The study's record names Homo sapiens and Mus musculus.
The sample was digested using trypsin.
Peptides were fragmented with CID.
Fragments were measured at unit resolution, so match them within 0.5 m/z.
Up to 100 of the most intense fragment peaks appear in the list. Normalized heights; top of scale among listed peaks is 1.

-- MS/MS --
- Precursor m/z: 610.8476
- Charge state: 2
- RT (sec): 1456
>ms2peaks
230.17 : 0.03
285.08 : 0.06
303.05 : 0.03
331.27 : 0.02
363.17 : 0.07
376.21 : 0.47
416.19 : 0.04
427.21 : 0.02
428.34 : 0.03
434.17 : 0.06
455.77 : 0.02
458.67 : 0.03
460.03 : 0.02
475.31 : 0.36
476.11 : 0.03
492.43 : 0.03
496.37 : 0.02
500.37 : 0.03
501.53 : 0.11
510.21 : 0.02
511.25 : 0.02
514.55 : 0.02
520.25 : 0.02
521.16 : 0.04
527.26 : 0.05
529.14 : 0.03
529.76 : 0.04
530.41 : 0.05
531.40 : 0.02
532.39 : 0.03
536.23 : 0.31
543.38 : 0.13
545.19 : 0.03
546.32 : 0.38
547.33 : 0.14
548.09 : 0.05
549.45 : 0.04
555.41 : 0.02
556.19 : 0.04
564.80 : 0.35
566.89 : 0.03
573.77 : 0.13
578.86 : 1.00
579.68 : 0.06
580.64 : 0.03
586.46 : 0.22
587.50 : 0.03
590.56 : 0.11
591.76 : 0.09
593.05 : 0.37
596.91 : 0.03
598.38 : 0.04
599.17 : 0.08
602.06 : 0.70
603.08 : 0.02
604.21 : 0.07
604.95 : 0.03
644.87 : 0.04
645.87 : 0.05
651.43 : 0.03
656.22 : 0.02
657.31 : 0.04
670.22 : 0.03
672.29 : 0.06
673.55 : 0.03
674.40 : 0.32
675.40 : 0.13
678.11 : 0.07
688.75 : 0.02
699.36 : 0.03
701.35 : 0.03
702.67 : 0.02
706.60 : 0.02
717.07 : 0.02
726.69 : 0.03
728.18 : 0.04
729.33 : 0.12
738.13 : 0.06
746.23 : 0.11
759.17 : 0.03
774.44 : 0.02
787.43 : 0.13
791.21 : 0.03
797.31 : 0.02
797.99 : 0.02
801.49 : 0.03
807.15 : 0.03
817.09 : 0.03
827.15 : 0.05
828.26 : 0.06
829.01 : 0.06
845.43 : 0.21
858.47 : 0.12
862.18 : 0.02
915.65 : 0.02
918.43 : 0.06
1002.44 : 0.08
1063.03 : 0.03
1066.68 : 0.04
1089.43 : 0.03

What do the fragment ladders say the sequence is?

The 2+ precursor ion, m/z 610.8476, has neutral mass 1219.681 Da.

Series: y; read from: C-terminus; start: water plus a proton (19.018):
y1 376.21: +357.19 = K(+229.16)
y2 475.31: +99.10 = V
y3 546.32: +71.01 = A
y4 674.40: +128.08 = Q
y5 787.43: +113.03 = L/I
y6 918.43: +131.00 = M
End of the y ladder to MH+: 302.26 = an unresolved gap

Reading from the N-terminal end, the b series starts at a proton (1.007):
b? 303.05: +302.04 = an unresolved gap
b? 434.17: +131.12 = M
b? 746.23: +312.06 = a mass that would fit R + R
b? 845.43: +99.20 = V
Gap from the last b ion to MH+ - H2O: 357.25 = K(+229.16)

Combined: (302.04 Da)MLQAVK[TMT6plex]. These steps give only the mass of each gap. L is written for L/I.

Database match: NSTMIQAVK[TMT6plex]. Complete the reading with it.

- NST: calculated 302.123, observed 302.04
Peptide mass: 1219.680 Da (calculated).

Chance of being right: 99%
Fragment assignments:
  285.08 b_3-H2O
  303.05 b_3
  376.21 y_1
  416.19 b_4-H2O
  434.17 b_4
  475.31 y_2
  501.53 y_7-H2O^2+
  546.32 y_3
  547.33 y_3 M+1
  602.06 parent-H2O^2+
  674.40 y_4
  675.40 y_4 M+1
  729.33 b_7-NH3
  746.23 b_7
  787.43 y_5
  845.43 b_8
  918.43 y_6